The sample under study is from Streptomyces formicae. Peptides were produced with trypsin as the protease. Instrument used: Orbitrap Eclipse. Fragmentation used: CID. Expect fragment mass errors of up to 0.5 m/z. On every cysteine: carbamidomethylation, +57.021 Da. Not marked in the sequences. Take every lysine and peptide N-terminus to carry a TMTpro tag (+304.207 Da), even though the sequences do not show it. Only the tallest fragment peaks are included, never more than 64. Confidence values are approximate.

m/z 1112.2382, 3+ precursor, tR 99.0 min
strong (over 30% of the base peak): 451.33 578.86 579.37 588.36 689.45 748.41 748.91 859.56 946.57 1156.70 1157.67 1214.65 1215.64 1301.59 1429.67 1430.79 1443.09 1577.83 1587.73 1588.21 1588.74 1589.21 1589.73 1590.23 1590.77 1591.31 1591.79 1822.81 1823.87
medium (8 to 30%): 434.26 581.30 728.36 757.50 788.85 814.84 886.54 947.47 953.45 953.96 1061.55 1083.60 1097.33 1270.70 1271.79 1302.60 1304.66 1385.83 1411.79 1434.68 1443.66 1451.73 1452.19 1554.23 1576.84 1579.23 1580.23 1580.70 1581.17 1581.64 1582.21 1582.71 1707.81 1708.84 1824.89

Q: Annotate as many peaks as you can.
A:
  1156.70 y8
  859.56 y5
  1214.65 b8
  689.45 y3
  1215.64 b8 iso1
  946.57 y6
  1157.67 y8 iso1
  451.33 y1
  1443.09 b23^2
  588.36 y2
  1822.81 b13
  1577.83 b11 iso1
  1429.67 b10
  1301.59 b9
  1430.79 b10 iso1
  578.86 y8^2
  1708.84 b12 iso1
  1576.84 b11
  953.45 y14^2
  947.47 y6 iso1
  1302.60 b9 iso1
  581.30 b2
  1083.60 b7-H2O
  728.36 b3
  434.26 b1
  1411.79 b10-H2O
  886.54 b5
  1707.81 b12
  1451.73 y23^2
  1270.70 y9
  1304.66 y21^2
  814.84 y12^2

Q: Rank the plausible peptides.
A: EFFGTSQLSQFMDQNNPLSGLTHK, probability 0.99

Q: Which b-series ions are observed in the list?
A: b1, b2, b3, b5, b8, b9, b10, b11, b12, b13 and b23.

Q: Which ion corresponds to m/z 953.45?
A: You are looking at y14^2 at m/z 953.45, which corresponds to the last 14 residues (FMDQNNPLSGLTHK), charge 2+.

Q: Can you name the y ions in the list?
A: y1, y2, y3, y5, y6, y8, y9, y12, y14, y21 and y23.

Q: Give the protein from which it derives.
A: DNA-directed RNA polymerase subunit beta (rpoB, A0A291QE99), residues 415 to 438.